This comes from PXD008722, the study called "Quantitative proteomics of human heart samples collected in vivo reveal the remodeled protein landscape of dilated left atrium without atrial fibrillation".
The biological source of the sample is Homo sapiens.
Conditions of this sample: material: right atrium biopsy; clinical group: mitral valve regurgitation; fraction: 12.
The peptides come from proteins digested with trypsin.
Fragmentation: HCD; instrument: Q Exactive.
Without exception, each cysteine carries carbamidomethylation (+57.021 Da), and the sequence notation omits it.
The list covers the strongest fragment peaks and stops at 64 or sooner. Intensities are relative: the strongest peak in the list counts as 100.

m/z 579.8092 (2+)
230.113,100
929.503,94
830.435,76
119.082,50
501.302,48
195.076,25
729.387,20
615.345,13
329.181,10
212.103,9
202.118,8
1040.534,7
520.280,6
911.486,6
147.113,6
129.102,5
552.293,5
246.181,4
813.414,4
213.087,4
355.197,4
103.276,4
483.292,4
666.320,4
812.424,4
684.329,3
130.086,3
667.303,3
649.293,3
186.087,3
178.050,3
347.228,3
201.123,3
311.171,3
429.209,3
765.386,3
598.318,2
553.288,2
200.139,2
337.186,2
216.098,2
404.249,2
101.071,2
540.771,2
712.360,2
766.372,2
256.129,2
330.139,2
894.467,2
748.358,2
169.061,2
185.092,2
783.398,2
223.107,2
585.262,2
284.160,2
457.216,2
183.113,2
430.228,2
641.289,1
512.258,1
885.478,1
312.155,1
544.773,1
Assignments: 147.113 = y1+ +K, 246.181 = y2+ +V, 347.228 = y3+ +T, 404.249 = y4+ +G, 501.302 = y5+ +P, 615.345 = y6+ +N, 729.387 = y7+ +N, 830.435 = y8+ +T, 929.503 = y9+ +V, 230.113 = b2+ +TQ, 329.181 = b3+ +V, 430.228 = b4+ +T, 129.102 = y1-H2O+, 130.086 = y1-NH3+, 483.292 = y5-H2O+, 598.318 = y6-NH3+, 712.360 = y7-NH3+, 812.424 = y8-H2O+, 813.414 = y8-NH3+, 911.486 = y9-H2O+, 1040.534 = y10-NH3+, 520.280 = y10-H2O++, 212.103 = b2-H2O+, 213.087 = b2-NH3+, 311.171 = b3-H2O+, 312.155 = b3-NH3+, 641.289 = b6-NH3+, 202.118 = a2+, 183.113 = internal VT-H2O, 201.123 = internal VT, 216.098 = internal TN, 256.129 = internal PGT, 330.139 = internal TNN, 355.197 = internal PGTV, 429.209 = internal VTNN, 101.071 = imm(Q)
Rank 1: TQVTNNPGTVK (0.99)
PTMs: none | Elemental formula: C48H83N15O18 | Calculated mass: 1157.6041 Da | Bond coverage: 9 of 10 | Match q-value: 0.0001 | Protein match: Isoform 3 of PDZ and LIM domain protein 5 (PDLIM5, Q96HC4-3) | Taxon: Homo sapiens | Neutral mass: 1157.604 Da | Order not shown by the fragments: T1-Q2